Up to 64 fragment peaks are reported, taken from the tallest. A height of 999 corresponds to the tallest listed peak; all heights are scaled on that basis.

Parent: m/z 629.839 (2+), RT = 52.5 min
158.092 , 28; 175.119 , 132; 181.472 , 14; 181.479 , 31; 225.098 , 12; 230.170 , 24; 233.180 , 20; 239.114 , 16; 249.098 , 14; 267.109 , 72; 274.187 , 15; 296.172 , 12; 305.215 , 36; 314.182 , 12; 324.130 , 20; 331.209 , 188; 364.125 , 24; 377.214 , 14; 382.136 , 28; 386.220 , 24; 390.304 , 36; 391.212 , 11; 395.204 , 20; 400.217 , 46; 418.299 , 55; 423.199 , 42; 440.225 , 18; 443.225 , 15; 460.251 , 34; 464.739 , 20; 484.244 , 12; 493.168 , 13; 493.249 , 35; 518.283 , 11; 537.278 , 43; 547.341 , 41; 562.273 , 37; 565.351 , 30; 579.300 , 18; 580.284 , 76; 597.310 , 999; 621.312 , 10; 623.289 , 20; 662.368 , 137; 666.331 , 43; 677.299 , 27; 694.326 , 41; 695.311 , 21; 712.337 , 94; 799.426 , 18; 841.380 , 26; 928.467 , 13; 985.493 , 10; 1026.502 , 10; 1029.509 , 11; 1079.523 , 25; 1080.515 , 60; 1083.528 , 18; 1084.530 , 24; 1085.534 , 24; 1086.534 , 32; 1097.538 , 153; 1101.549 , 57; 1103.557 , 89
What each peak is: y1-NH3 158.092 | y1 175.119 | int. HE-CO 239.114 | int. HE-H2O 249.098 | int. HE 267.109 | y2 274.187 | whole tag 305.215 | y3-NH3 314.182 | int. HEG 324.130 | y3 331.209 | int. EN[Deamidated]H-H2O 364.125 | int. EN[Deamidated]H 382.136 | a1 390.304 | b4-H2O 2+ 391.212 | b4 2+ 400.217 | b1 418.299 | int. HEGV 423.199 | y4-NH3 443.225 | y4 460.251 | b5 2+ 464.739 | b6-H2O 2+ 484.244 | b6 2+ 493.249 | b2 547.341 | y5-H2O 579.300 | y5-NH3 580.284 | y5 597.310 | b3 662.368 | y6-H2O 694.326 | y6-NH3 695.311 | y6 712.337 | b4 799.426 | y7 841.380 | b5 928.467 | b6 985.493
Call: [TMTpro]-IEN[Deamidated]HEGVR [99%]
Elemental formula: C47[13C]7H88N14[15N]2O18; Share of listed intensity explained: 72%; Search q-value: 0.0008; Order not fixed by the main ion series: none

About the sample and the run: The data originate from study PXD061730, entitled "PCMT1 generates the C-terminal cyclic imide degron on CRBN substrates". The study covers Homo sapiens and Mus musculus. Experimental condition: run type: fraction series; material: hippocampus; tmt channels: wild type and Crbn knockout mice (4 each); fraction: 10. Protein digestion was performed with trypsin. The measurements used Orbitrap Eclipse as the mass spectrometer and HCD for fragmentation.